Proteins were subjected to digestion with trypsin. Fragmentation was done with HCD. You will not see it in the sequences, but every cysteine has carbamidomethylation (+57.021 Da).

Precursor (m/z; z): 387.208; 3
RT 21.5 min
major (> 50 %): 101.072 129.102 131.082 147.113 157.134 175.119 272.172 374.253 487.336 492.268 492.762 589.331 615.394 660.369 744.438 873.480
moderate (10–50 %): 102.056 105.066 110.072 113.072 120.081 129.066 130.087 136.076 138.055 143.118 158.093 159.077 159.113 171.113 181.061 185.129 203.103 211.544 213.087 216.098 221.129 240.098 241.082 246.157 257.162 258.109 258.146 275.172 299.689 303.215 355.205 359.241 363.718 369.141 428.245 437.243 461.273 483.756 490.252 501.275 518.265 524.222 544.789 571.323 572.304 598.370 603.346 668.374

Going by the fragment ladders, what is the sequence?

The uncharged mass of the precursor at m/z 387.208 (3+) is 1158.602 Da.

y fragments, read from the C-terminus, starting with one water and one proton (19.018):
y1 147.113: +128.095 = K
y2 303.215: +156.102 = R
y3 374.253: +71.038 = A
y4 487.336: +113.083 = L/I
y5 615.394: +128.058 = Q
y6 744.438: +129.044 = E
y7 873.480: +129.042 = E
From the last y ion up to MH+: 286.13 = an unassigned stretch

These singly charged ions give only part of the sequence: <gap 286.13>EEQLARK. Leu and Ile weigh the same, so both are written L.

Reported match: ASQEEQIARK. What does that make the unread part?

286.13 = ASQ (calculated 286.128)
Its calculated mass is 1158.599 Da, and the precursor gives 1158.602.

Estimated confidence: 99%
Assignments: Imm-Q at 101.07 | Imm-E at 102.06 | y1-H2O at 129.10 | y1-NH3 at 130.09 | a2 at 131.08 | y1 at 147.11 | int IA-CO at 157.13 | b2 at 159.08 | int IA at 185.13 | int SQ at 216.10 | int QE-H2O at 240.10 | int QE at 258.11 | y5-NH3^2 at 299.69 | y2 at 303.22 | y6-H2O^2 at 363.72 | y3 at 374.25 | y7^2 at 437.24 | y4 at 487.34 | y8-H2O^2 at 492.27 | y8-NH3^2 at 492.76 | y8^2 at 501.28 | y9^2 at 544.79 | y5-NH3 at 598.37 | y5 at 615.39 | y6 at 744.44 | y7 at 873.48